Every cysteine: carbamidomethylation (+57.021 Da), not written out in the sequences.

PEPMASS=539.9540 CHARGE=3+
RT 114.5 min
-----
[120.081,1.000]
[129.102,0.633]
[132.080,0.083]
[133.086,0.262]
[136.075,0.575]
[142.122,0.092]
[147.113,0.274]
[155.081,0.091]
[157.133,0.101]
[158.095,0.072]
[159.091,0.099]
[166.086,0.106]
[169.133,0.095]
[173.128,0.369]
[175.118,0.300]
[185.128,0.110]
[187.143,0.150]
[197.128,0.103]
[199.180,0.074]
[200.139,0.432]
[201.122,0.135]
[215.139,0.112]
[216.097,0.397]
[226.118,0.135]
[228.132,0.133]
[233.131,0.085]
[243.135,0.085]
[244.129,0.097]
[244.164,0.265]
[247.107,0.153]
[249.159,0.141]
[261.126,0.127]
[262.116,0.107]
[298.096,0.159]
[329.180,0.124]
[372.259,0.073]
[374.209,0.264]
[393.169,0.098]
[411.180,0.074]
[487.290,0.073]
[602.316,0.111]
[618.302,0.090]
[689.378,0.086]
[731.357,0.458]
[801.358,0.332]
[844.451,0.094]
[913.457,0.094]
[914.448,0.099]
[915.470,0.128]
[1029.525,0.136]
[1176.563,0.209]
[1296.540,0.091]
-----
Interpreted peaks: 147.113 y1+ +K | 244.164 y2+ +P | 372.259 y3+ +K | 487.290 y4+ +D | 602.316 y5+ +D | 731.357 y6+ +E | 844.451 y7+ +I | 915.470 y8+ +A | 1029.525 y9+ +N | 215.139 b2+ +IT | 329.180 b3+ +N | 129.102 y1-H2O+ | 197.128 b2-H2O+ | 187.143 a2+ | 120.081 immonium F
Interpretation: ITNIFNAIEDDKPK
Certainty: very strong, 99%
Modified residues: none; Theoretical neutral mass: 1616.8410 Da; Mass error: -0.5 ppm; Matched intensity: 38%; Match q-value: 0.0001; Taxon: Plasmodium berghei

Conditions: Enzyme: trypsin. MS instrument: Q Exactive Plus.